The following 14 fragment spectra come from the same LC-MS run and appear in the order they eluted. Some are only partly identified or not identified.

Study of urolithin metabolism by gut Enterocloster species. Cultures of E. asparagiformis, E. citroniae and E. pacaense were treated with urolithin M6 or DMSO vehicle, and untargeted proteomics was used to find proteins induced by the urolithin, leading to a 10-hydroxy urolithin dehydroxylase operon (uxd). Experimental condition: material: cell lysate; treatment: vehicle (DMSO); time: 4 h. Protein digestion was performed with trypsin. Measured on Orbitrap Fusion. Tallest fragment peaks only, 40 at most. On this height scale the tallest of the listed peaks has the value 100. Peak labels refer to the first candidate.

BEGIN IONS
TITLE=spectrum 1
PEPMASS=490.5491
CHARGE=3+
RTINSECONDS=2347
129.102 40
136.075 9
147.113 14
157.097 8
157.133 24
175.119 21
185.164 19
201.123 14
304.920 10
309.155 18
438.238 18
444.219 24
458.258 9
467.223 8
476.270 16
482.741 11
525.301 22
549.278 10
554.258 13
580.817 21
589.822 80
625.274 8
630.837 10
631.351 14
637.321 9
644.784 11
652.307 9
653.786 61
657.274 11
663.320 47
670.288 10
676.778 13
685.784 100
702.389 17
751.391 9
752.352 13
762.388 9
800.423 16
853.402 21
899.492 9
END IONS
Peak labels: 175.119 (y(1) +R); 467.223 (y(3) +YE); 554.258 (y(4) +S); 657.274 (y(10)++); 685.784 (y(11)++ +G); 157.097 (b(2) +VG); 625.274 (y(10)-CH4SO++); 653.786 (y(11)-CH4SO++); 676.778 (y(11)-H2O++); 129.102 (a(2)); 136.075 (immonium Y)
Peptide candidates:
1) VGERPDDM(ox)SYER [0.80]
2) none of these [0.20]

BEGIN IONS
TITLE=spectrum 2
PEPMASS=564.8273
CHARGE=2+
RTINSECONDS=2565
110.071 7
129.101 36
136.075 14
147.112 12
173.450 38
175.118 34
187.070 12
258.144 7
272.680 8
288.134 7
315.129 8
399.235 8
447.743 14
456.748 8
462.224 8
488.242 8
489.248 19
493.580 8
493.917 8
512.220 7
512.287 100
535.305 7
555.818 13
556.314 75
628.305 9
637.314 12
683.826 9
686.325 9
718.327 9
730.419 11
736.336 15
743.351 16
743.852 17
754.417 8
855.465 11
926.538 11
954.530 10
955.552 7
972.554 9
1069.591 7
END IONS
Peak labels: 175.118 (y(1) +R); 730.419 (y(7)); 972.554 (y(9) +IE); 399.235 (b(3) +RIE); 754.417 (b(7)); 855.465 (b(8) +T); 954.530 (b(9) +V); 926.538 (a(9)); 555.818 (precursor-H2O++); 556.314 (precursor-NH3++); 258.144 (int(GVT))
Peptide candidates:
1) RIEAQGVTVR [0.70]
2) none of these [0.30]

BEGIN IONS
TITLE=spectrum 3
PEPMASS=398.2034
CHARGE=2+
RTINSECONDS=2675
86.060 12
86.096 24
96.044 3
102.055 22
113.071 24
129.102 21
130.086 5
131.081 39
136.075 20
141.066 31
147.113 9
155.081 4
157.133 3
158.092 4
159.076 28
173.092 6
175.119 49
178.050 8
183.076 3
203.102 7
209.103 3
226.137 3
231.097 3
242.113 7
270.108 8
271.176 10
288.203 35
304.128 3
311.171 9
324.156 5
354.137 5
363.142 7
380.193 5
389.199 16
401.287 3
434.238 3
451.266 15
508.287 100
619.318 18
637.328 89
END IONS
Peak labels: 175.119 (y(1) +R); 288.203 (y(2) +L); 451.266 (y(3) +Y); 508.287 (y(4) +G); 637.328 (y(5) +E); 159.076 (b(2) +GT); 158.092 (y(1)-NH3); 271.176 (y(2)-NH3); 434.238 (y(3)-NH3); 619.318 (y(5)-H2O); 141.066 (b(2)-H2O); 270.108 (b(3)-H2O); 131.081 (a(2)); 389.199 (precursor-H2O++); 203.102 (int(TE-CO)); 231.097 (int(TE)); 86.096 (immonium L/I); 102.055 (immonium E); 136.075 (immonium Y)
Peptide candidates:
1) GTEGYLR [0.90]

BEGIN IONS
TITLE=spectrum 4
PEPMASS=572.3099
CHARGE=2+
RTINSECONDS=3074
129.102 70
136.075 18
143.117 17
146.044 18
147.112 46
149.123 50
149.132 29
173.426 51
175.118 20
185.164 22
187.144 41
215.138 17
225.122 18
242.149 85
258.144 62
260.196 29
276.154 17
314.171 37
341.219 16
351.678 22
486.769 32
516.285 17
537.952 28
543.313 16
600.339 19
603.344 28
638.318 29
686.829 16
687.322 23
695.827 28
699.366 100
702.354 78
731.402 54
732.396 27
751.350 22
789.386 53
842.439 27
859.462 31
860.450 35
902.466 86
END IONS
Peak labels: 175.118 (y(1) +R); 702.354 (y(6)); 351.678 (y(6)++); 789.386 (y(7) +S); 902.466 (y(8) +L); 242.149 (b(2) +LQ); 225.122 (b(2)-NH3)
Peptide candidates:
1) LQLSPSQSQR [0.85]
2) none of these [0.15]

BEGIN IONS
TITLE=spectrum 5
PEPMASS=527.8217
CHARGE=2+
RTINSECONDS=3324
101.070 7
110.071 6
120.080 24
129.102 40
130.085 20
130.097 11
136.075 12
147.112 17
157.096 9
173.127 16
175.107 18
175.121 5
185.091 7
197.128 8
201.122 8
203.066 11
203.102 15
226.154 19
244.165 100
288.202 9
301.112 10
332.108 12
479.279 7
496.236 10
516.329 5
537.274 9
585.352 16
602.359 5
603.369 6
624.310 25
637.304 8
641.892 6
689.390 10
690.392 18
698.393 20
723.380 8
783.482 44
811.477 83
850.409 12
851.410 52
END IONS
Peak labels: 147.112 (y(1) +K); 244.165 (y(2) +P); 698.393 (b(7)); 811.477 (b(8) +L); 129.102 (y(1)-H2O); 130.085 (y(1)-NH3); 226.154 (y(2)-H2O); 783.482 (a(8))
Peptide candidates:
1) GRNLVTGLPK [0.75]
2) none of these [0.25]

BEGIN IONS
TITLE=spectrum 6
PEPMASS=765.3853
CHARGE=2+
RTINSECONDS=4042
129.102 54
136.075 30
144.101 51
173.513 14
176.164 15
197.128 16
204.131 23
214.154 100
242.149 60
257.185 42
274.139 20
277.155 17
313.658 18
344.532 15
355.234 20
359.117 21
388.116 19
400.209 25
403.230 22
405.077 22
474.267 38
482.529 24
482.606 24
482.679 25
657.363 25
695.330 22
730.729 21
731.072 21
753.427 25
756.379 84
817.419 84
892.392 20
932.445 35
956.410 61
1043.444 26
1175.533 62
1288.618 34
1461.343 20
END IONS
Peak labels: 204.131 (y(2) +GK); 403.230 (y(5) +GAA); 474.267 (y(6) +A); 817.419 (y(9) +PM(ox)V); 932.445 (y(10) +D); 1175.533 (y(13) +GGE); 1288.618 (y(14) +I); 242.149 (b(2) +QI); 355.234 (b(3) +I); 129.102 (y(1)-H2O); 753.427 (y(9)-CH4SO); 695.330 (b(7)-H2O); 214.154 (a(2)); 756.379 (precursor-H2O++); 359.117 (int(GGED))
Peptide candidates:
1) QIIGGEDPM(ox)VAGAAGK [0.90]

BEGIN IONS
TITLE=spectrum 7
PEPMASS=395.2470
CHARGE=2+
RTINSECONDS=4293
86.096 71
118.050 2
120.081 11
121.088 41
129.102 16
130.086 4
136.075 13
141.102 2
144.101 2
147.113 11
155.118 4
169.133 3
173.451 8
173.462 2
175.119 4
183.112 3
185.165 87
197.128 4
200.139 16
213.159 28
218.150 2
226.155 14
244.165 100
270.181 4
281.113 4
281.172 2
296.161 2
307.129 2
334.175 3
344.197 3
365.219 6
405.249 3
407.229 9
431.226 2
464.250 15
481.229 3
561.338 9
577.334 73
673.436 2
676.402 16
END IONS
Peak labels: 147.113 (y(1) +K); 244.165 (y(2) +P); 407.229 (y(3) +Y); 464.250 (y(4) +G); 577.334 (y(5) +L); 676.402 (y(6) +V); 213.159 (b(2) +IV); 129.102 (y(1)-H2O); 130.086 (y(1)-NH3); 226.155 (y(2)-H2O); 185.165 (a(2)); 270.181 (int(VLG)); 334.175 (int(LGY)); 431.226 (int(LGYP)); 86.096 (immonium L/I); 136.075 (immonium Y)
Peptide candidates:
1) IVLGYPK [0.98]

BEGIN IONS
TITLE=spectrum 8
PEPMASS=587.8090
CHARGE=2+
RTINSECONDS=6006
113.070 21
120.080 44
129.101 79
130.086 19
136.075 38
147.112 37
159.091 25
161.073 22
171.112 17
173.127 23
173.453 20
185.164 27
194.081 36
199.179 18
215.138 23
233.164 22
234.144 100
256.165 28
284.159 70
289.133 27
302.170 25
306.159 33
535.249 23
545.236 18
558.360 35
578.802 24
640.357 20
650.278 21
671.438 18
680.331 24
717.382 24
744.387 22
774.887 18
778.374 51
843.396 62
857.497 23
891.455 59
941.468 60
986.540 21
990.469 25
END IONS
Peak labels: 147.112 (y(1) +K); 558.360 (y(5)); 671.438 (y(6) +L); 857.497 (y(8) +DA); 986.540 (y(9) +E); 129.101 (y(1)-H2O); 130.086 (y(1)-NH3); 161.073 (a(2)); 578.802 (precursor-H2O++)
Peptide candidates:
1) GMEDALGIQIK [0.85]
2) none of these [0.15]

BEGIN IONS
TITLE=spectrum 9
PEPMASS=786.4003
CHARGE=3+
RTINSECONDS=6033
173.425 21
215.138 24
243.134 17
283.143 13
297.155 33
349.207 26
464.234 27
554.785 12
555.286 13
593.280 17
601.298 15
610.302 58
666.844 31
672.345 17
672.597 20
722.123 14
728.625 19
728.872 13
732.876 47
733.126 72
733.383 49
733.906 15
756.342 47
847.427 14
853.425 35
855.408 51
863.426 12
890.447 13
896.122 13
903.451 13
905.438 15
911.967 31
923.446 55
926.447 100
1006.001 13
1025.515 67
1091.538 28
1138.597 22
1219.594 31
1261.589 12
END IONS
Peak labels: none made
Peptide candidates: not identified

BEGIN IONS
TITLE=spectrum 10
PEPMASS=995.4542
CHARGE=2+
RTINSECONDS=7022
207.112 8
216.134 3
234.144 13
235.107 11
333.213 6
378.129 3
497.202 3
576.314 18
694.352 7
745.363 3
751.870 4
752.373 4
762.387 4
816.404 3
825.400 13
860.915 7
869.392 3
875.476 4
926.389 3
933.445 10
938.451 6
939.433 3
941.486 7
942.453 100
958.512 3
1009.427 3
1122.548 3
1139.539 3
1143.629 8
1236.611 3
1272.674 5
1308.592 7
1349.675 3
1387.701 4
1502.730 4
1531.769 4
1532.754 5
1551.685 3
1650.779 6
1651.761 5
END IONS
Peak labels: none made
Peptide candidates: none found

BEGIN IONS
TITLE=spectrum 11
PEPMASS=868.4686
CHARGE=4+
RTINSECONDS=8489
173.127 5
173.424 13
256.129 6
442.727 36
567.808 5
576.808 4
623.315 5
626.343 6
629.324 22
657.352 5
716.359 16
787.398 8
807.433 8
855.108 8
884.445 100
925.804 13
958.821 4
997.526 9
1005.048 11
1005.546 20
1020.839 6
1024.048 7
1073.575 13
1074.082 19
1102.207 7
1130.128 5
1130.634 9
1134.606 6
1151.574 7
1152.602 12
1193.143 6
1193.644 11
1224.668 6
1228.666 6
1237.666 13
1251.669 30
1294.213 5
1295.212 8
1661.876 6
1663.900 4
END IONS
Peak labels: none made
Peptide candidates: unknown

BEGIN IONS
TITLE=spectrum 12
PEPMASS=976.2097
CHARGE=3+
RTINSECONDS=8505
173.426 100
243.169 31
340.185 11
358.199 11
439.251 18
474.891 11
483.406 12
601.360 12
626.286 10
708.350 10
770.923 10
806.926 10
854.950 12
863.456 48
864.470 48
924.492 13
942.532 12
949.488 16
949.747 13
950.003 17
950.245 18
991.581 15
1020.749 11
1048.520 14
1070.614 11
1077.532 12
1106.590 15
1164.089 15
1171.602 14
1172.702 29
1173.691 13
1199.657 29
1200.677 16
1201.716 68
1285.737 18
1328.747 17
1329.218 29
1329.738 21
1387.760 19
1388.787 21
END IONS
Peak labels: none made
Peptide candidates: no peptide assigned

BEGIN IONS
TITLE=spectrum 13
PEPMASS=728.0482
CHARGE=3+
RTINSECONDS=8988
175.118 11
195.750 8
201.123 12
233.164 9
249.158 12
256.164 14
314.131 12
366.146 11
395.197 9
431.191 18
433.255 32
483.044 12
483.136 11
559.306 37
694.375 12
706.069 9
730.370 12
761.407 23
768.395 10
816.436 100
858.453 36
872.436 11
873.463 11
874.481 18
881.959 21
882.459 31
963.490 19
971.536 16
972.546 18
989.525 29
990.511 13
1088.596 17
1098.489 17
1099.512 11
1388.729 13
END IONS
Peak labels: none made
Peptide candidates: none found

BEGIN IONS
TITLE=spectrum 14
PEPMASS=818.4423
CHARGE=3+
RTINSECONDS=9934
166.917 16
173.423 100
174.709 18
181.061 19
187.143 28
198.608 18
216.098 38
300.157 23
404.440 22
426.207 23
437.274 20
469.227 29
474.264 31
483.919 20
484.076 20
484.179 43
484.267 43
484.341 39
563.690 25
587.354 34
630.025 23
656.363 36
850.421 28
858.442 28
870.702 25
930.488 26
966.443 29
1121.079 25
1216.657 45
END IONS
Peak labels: 474.264 (y(4)); 587.354 (y(5) +I); 1216.657 (y(11)); 216.098 (b(2) +SQ); 656.363 (b(6)); 300.157 (int(DLA)); 469.227 (int(PEIE))
Peptide candidates:
1) SQLDLVPEIELSSNDLLIDLAR [0.60]
2) none of these [0.40]